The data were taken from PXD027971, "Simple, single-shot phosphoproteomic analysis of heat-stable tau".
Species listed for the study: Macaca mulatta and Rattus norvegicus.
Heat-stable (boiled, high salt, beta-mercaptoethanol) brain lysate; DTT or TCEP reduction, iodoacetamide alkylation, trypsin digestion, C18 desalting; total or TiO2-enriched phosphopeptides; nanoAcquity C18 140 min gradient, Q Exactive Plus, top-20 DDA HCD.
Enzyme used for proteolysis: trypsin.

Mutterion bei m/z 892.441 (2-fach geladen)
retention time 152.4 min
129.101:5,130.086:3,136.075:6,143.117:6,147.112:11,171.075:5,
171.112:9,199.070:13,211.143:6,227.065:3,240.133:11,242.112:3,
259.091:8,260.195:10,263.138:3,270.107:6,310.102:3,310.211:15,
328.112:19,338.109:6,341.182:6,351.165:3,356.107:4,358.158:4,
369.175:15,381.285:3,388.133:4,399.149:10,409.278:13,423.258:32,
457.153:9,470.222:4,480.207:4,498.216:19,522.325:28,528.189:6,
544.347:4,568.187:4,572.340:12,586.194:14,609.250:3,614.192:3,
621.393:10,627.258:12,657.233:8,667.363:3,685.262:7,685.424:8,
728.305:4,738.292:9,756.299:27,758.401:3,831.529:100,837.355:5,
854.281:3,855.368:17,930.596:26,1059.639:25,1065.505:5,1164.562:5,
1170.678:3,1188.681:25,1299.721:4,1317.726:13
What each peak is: 147.112 [y1], 260.195 [y2], 423.258 [y3], 522.325 [y4], 621.393 [y5], 831.529 [y7], 930.596 [y8], 1059.639 [y9], 1188.681 [y10], 1317.726 [y11], 171.112 [b2], 338.109 [b3], 854.281 [b7], 129.101 [y1-18], 130.086 [y1-17], 1170.678 [y10-18], 1299.721 [y11-18], 758.401 [y13-98^2], 240.133 [b3-98], 369.175 [b4-98], 498.216 [b5-98], 627.258 [b6-98], 756.299 [b7-98], 855.368 [b8-98], 1065.505 [b10-98], 1164.562 [b11-98], 143.117 [a2], 211.143 [internal-PL], 259.091 [internal-EE], 263.138 [internal-VY], 310.211 [internal-VPL], 358.158 [internal-EEV], 388.133 [internal-EEE], 409.278 [internal-VPLV], 572.340 [internal-PLVVY], 685.424 [internal-PLVVYL], 136.075 [Y immonium]
Hits:
#1 VAS(+79.97)EEEEVPLVVYLK - firm, 99%
PTMs: phosphorylation on S3
Elemental formula: C78H127N16O29P
Calculated mass: 1782.8692 Da
Cleavages seen: 12 of 14
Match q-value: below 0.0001